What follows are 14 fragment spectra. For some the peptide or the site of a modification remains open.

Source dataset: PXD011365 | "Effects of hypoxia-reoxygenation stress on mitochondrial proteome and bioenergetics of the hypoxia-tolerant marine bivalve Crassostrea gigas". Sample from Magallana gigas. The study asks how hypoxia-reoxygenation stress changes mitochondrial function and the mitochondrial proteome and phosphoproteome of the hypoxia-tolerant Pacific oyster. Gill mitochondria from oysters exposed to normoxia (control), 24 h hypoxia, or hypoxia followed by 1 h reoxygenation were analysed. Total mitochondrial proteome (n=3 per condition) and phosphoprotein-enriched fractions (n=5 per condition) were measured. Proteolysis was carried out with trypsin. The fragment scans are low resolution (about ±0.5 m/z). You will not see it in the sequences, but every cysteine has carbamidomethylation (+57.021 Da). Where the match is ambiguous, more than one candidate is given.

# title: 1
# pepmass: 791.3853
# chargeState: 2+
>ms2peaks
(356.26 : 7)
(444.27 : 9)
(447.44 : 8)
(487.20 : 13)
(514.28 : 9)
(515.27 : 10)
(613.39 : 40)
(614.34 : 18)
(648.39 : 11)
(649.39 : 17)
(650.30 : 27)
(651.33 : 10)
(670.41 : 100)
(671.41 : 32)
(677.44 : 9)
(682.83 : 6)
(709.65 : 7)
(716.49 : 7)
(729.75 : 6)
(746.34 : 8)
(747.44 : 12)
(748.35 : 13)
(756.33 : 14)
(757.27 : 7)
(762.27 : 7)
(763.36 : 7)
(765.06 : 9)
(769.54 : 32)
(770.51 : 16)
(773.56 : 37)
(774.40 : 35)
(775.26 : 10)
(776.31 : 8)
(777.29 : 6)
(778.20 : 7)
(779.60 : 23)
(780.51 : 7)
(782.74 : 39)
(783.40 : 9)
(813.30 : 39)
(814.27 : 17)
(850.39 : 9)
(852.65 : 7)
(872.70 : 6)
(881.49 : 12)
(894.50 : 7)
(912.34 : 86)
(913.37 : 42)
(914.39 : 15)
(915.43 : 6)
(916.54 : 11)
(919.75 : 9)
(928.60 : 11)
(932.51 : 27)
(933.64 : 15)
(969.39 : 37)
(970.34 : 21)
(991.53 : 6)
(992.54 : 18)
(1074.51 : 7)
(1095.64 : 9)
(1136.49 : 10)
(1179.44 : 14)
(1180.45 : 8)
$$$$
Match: unassigned
Precursor neutral mass: 1580.756 Da

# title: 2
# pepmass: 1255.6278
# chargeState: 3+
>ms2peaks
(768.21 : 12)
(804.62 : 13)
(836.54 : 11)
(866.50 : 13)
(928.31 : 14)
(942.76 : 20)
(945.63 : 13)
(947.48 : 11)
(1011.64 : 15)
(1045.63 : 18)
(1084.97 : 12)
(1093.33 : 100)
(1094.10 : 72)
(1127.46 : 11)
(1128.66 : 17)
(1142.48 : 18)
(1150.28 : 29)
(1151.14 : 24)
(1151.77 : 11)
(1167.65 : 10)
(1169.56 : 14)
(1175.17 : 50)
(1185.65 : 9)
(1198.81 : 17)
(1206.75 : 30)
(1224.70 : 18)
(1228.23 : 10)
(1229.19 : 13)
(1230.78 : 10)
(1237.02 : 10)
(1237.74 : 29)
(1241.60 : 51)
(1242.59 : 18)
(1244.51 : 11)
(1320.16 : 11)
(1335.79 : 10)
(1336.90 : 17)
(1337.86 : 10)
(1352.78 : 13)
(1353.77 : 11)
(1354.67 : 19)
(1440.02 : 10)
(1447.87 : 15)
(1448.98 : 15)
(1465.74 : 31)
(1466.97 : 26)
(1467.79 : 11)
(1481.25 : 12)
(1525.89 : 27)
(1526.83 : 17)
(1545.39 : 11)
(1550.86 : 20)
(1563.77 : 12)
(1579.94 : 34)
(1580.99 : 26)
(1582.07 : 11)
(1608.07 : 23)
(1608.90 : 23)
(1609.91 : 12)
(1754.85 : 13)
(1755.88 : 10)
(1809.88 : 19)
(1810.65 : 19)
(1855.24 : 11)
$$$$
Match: unknown
Precursor neutral mass: 3763.862 Da

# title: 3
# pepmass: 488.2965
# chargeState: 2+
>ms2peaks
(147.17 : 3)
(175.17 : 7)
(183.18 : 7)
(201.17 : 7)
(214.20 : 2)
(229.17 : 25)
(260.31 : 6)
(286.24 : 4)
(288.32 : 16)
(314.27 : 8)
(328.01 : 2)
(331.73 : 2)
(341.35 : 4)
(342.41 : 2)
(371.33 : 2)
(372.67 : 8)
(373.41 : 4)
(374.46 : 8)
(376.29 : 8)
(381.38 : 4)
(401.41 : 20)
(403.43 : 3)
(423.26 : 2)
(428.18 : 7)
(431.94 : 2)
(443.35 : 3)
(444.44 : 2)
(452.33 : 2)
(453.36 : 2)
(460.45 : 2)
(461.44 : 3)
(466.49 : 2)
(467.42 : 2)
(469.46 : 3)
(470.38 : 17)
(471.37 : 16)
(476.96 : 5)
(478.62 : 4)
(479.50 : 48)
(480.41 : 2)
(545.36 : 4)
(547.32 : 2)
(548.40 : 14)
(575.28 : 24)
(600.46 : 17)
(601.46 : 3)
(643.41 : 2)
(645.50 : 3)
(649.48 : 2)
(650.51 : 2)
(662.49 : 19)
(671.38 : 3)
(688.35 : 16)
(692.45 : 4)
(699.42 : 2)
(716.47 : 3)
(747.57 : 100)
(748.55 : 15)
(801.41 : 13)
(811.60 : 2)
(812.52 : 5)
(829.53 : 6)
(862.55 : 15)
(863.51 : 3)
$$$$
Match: LDFLNILK
Confidence: leaning, 80%
Close rivals: n/a
Precursor neutral mass: 974.578 Da
Assigned peaks: [(147.17, "y1"), (260.31, "y2"), (373.41, "y3"), (600.46, "y5"), (747.57, "y6"), (374.46, "y6^2"), (862.55, "y7"), (229.17, "b2"), (376.29, "b3"), (716.47, "b6"), (829.53, "b7"), (470.38, "y4-NH3"), (699.42, "b6-NH3"), (811.60, "b7-H2O"), (812.52, "b7-NH3"), (201.17, "a2"), (479.50, "prec-H2O^2"), (601.46, "y5 M+1"), (748.55, "y6 M+1"), (863.51, "y7 M+1")]

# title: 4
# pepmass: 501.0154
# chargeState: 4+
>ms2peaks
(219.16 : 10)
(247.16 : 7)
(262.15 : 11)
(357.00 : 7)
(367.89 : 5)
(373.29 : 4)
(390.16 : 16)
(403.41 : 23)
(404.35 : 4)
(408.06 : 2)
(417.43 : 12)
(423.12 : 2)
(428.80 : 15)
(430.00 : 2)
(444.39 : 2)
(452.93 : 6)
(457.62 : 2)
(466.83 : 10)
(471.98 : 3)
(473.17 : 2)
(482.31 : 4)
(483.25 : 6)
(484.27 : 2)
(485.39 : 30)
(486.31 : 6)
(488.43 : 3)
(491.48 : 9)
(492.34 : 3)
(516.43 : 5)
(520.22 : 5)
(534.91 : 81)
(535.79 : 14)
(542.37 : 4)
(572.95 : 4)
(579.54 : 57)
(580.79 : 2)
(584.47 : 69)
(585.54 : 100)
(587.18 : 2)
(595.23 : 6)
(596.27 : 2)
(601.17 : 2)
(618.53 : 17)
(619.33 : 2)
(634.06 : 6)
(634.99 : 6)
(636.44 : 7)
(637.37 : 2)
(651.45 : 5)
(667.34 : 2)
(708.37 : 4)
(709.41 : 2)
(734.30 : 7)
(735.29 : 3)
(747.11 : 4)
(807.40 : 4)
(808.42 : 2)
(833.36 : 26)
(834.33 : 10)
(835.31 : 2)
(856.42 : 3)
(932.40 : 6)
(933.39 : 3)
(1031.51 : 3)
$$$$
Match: not identified
Precursor neutral mass: 2000.032 Da

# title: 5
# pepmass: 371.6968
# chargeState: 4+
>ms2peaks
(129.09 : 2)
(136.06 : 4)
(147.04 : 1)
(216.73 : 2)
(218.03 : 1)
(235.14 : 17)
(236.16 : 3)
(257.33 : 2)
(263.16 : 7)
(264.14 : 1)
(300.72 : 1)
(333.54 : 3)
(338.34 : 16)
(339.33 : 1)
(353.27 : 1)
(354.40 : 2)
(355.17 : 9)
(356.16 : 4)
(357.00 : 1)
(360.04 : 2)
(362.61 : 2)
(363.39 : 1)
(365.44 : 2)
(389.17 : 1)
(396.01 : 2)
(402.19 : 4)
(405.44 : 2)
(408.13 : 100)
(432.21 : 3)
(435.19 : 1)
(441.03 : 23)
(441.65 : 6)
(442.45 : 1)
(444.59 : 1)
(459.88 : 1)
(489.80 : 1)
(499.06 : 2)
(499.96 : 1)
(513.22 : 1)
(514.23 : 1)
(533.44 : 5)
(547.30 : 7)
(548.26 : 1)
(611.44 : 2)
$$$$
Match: YVGVFKDDKPMGK
Confidence: fairly confident, 95%
Close rivals: n/a
Intensity explained: 59%
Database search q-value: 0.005
Precursor neutral mass: 1482.758 Da
Assigned peaks: [(432.21, "y4"), (338.34, "y6^2"), (533.44, "y9^2"), (408.13, "y11^3"), (263.16, "b2"), (235.14, "a2")]

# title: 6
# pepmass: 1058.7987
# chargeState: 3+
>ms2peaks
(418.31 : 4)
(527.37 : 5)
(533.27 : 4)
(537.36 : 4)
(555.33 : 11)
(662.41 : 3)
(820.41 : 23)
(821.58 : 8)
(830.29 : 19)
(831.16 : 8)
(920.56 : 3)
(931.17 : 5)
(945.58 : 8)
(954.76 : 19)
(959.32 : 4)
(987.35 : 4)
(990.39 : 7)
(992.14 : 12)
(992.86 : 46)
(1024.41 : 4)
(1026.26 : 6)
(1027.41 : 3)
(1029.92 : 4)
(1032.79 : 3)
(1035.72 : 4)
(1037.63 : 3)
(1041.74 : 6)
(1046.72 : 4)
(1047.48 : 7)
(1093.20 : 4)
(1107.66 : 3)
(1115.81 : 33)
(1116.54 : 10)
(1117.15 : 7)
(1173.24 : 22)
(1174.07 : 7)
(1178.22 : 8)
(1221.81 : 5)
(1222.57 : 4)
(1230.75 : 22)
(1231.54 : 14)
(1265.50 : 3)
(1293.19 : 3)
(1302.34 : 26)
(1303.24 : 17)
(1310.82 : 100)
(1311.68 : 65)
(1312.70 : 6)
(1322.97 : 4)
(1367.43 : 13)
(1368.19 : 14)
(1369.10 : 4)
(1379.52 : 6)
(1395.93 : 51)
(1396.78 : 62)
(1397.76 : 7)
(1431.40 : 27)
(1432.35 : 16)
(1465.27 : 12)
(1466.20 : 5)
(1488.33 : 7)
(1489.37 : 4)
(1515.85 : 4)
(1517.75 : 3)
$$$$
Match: not identified
Precursor neutral mass: 3173.374 Da

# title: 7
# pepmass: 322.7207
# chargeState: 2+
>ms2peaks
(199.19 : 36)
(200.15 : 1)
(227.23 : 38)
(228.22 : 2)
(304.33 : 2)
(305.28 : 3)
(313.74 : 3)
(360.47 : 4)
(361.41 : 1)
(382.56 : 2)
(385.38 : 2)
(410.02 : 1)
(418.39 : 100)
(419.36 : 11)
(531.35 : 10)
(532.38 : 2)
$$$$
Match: no peptide assigned
Precursor neutral mass: 643.427 Da

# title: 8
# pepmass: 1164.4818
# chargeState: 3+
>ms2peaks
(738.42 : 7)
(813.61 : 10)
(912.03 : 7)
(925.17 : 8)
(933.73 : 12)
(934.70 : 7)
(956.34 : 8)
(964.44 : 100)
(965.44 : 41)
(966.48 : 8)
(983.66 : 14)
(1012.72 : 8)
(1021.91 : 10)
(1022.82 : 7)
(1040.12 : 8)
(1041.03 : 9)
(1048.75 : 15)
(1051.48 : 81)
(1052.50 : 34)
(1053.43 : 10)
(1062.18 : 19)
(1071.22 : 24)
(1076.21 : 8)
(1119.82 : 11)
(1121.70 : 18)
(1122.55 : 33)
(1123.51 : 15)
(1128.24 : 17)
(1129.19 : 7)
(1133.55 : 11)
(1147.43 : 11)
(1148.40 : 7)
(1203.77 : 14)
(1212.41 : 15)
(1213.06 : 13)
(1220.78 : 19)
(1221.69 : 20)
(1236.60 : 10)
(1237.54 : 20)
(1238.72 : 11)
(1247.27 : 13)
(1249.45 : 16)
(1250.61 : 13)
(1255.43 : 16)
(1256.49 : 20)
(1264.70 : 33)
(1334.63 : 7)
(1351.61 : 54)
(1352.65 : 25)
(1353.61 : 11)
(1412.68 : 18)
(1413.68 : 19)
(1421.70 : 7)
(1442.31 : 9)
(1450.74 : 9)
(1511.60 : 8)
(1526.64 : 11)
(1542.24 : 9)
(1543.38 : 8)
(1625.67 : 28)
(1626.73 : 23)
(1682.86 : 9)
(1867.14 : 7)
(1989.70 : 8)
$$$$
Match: no confident match
Precursor neutral mass: 3490.424 Da

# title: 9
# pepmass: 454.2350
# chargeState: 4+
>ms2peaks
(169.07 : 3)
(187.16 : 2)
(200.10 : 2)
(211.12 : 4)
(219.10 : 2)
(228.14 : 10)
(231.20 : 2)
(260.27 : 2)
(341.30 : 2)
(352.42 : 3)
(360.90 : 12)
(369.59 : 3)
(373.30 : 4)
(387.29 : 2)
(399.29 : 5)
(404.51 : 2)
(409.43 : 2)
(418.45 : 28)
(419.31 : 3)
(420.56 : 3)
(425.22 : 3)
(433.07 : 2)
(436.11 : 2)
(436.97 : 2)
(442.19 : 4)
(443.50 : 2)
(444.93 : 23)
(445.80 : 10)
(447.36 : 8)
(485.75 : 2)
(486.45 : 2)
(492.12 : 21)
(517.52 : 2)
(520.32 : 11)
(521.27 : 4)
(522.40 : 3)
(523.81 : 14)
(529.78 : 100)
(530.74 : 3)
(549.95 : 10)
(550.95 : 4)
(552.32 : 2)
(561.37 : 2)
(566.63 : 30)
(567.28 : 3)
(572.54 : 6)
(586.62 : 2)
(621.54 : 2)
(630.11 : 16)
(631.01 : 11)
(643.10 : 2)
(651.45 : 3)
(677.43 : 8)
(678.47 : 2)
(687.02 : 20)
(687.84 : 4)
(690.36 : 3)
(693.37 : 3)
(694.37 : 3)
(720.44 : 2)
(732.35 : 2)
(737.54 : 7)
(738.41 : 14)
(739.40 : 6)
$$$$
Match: VQITLSTHDYSGLSHR
Confidence: fairly confident, 95%
Close rivals: n/a
Intensity explained: 39%
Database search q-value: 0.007
Precursor neutral mass: 1812.911 Da
Assigned peaks: [(399.29, "y3"), (630.11, "y11^2"), (687.02, "y12^2"), (737.54, "y13^2"), (492.12, "y13^3"), (529.78, "y14^3"), (228.14, "b2"), (442.19, "b4"), (211.12, "b2-NH3"), (425.22, "b4-NH3")]

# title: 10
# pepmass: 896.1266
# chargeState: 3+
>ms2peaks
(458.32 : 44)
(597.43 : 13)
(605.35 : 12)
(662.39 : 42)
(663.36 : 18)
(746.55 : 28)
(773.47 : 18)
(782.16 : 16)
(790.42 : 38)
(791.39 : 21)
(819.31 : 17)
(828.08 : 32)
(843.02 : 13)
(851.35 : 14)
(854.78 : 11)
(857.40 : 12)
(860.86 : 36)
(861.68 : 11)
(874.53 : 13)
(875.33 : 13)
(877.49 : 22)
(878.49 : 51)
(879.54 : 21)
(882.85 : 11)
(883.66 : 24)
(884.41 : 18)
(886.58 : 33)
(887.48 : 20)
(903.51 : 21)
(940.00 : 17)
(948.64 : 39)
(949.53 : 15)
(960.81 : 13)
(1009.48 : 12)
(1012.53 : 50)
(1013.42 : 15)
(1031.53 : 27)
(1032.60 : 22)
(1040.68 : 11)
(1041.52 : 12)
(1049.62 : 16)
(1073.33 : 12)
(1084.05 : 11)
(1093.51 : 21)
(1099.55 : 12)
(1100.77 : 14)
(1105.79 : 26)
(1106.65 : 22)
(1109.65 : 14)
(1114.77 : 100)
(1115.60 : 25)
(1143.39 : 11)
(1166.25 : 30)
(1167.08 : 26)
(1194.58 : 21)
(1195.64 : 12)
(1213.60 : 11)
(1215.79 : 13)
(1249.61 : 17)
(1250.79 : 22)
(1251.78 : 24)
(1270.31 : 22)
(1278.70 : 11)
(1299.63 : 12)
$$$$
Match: no peptide assigned
Precursor neutral mass: 2685.358 Da

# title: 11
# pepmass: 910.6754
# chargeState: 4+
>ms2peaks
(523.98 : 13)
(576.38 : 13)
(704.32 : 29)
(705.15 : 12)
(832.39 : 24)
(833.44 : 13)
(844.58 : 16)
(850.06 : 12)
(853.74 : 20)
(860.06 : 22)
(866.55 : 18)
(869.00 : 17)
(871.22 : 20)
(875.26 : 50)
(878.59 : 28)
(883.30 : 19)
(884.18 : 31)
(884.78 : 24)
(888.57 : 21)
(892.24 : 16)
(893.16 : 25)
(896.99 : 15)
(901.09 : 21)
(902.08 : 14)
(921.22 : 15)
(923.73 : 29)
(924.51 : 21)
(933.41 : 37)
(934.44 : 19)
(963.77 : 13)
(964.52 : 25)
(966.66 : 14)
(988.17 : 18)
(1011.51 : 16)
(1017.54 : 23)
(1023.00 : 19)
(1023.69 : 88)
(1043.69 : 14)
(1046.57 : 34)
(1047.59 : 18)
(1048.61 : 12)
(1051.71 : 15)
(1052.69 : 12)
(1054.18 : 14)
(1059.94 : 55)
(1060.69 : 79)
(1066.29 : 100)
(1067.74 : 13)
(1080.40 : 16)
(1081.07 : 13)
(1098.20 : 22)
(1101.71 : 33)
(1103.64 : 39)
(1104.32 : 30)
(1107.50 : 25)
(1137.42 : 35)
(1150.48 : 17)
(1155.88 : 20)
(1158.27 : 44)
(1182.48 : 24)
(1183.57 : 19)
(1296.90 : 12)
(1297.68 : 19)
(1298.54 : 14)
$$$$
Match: no confident match
Precursor neutral mass: 3638.672 Da

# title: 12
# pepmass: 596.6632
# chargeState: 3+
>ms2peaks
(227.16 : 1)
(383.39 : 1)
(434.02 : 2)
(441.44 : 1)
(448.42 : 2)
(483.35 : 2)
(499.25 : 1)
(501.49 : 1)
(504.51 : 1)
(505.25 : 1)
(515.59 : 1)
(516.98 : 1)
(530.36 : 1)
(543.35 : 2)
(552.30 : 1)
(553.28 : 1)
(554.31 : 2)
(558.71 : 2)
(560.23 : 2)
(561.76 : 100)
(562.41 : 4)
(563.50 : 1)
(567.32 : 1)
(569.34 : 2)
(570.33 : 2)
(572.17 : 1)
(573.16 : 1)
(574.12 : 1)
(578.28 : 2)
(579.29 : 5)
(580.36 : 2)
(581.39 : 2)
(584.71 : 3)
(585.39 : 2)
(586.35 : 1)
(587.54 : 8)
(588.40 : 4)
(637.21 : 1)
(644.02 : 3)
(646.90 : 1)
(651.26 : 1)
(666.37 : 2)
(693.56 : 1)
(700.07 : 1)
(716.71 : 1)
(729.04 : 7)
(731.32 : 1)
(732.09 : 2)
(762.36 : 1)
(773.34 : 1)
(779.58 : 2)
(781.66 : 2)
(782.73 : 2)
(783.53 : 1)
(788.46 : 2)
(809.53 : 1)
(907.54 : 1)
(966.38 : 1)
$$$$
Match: unidentified
Precursor neutral mass: 1786.968 Da

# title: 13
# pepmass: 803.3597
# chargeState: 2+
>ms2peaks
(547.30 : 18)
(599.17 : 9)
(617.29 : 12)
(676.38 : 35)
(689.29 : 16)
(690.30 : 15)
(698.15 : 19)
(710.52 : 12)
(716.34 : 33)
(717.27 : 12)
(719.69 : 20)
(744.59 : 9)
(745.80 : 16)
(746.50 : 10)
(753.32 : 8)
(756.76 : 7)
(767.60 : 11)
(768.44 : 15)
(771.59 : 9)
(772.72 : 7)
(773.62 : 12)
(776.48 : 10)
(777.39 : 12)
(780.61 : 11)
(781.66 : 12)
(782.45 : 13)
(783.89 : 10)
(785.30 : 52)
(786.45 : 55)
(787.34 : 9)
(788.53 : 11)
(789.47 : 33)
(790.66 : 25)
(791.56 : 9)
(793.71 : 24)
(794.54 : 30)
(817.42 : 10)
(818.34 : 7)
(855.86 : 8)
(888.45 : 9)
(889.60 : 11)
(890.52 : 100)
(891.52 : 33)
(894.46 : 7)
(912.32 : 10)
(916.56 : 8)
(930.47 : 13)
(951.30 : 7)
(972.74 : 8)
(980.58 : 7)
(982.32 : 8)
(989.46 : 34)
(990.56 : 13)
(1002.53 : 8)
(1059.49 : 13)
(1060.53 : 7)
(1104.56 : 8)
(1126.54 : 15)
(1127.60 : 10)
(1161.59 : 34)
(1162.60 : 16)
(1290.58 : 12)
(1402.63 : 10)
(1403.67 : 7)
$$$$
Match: no confident match
Precursor neutral mass: 1604.705 Da

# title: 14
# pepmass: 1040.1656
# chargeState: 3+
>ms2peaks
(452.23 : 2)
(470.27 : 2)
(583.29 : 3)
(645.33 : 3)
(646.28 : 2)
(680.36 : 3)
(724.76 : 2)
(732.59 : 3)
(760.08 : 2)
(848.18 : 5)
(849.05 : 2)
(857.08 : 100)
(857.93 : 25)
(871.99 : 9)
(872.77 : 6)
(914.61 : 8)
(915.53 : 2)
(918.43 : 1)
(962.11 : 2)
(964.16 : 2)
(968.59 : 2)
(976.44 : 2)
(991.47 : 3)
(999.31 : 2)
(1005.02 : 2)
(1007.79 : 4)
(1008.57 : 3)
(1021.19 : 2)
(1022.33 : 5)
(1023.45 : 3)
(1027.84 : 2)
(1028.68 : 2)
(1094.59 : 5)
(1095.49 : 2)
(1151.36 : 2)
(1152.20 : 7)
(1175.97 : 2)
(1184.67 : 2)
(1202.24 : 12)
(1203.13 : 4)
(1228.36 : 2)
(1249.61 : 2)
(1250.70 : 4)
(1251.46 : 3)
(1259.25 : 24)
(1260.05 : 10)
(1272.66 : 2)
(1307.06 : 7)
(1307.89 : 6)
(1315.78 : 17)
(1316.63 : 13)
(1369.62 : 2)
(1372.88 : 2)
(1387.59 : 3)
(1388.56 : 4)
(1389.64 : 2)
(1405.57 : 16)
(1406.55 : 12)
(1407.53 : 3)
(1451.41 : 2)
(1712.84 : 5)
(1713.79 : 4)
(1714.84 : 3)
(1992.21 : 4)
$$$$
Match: no peptide assigned
Precursor neutral mass: 3117.475 Da